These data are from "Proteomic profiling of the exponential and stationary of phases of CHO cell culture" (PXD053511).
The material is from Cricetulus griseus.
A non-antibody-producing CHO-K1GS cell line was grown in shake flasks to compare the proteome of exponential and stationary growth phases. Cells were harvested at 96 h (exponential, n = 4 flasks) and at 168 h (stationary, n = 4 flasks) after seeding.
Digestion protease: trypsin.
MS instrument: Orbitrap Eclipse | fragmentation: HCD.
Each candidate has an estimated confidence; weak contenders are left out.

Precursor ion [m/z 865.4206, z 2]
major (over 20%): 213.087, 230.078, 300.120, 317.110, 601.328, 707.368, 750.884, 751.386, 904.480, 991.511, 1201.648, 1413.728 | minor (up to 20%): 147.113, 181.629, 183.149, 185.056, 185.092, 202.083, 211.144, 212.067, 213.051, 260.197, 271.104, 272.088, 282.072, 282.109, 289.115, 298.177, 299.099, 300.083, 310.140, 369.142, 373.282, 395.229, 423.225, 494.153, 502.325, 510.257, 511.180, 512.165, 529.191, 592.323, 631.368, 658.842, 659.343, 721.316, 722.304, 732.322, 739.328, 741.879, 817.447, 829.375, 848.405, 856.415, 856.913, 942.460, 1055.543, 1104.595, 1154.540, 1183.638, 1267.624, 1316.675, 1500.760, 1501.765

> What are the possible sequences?
DNSPDPLSSWEELLK, probability 0.99

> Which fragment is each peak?
147.113 -> y1 | 183.149 -> int. PL-CO | 185.092 -> int. SP | 202.083 -> a2 | 211.144 -> int. PL | 212.067 -> b2-H2O | 213.051 -> b2-NH3 | 213.087 -> int. PD | 230.078 -> b2 | 260.197 -> y2 | 282.109 -> int. SPD-H2O | 289.115 -> a3 | 298.177 -> int. PLS | 299.099 -> b3-H2O | 300.083 -> b3-NH3 | 300.120 -> int. SPD | 310.140 -> int. PDP | 317.110 -> b3 | 373.282 -> y3 | 423.225 -> int. PDPL | 502.325 -> y4 | 510.257 -> int. PDPLS | 511.180 -> b5-H2O | 512.165 -> b5-NH3 | 529.191 -> b5 | 592.323 -> y10-H2O++ | 601.328 -> y10++ | 631.368 -> y5 | 658.842 -> y11++ | 659.343 -> y11++ isotope | 707.368 -> y12++ | 721.316 -> b7-H2O | 722.304 -> b7-NH3 | 739.328 -> b7 | 741.879 -> y13-H2O++ | 750.884 -> y13++ | 751.386 -> y13++ isotope | 817.447 -> y6 | 856.415 -> precursor-H2O++ | 856.913 -> precursor-NH3++ | 904.480 -> y7 | 991.511 -> y8 | 1104.595 -> y9 | 1183.638 -> y10-H2O | 1201.648 -> y10 | 1316.675 -> y11 | 1413.728 -> y12 | 1500.760 -> y13 | 1501.765 -> y13 isotope

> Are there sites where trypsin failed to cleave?
It has none.

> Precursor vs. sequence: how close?
We calculate m/z 865.4176, so the error is +3.5 ppm.

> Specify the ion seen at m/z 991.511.
The ion y8 accounts for m/z 991.511: the last 8 residues (SSWEELLK), charge 1+.

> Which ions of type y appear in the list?
y1, y2, y3, y4, y5, y6, y7, y8, y9, y10, y11, y12 and y13.